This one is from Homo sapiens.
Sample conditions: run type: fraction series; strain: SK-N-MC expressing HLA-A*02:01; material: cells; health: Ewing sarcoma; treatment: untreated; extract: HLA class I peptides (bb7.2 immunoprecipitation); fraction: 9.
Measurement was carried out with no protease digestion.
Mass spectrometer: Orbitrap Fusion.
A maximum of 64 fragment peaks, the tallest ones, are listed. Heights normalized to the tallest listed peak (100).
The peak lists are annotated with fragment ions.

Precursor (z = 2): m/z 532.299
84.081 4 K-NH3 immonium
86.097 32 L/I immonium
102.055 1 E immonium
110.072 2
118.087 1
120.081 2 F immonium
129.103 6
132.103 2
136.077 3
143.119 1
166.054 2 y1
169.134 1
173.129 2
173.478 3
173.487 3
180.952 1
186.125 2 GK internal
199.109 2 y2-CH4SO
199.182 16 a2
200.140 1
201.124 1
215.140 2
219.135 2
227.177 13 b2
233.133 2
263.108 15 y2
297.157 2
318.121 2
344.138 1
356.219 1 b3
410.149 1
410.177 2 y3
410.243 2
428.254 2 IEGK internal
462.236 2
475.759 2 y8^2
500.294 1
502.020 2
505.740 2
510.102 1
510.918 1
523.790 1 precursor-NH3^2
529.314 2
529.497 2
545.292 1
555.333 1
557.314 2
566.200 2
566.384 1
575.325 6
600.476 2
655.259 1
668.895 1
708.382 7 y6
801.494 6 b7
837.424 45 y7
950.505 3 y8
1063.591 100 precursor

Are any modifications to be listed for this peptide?
Yes, it has oxidation on M9.

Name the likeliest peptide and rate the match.
#1 IIEGKLFPM(+15.99) 99%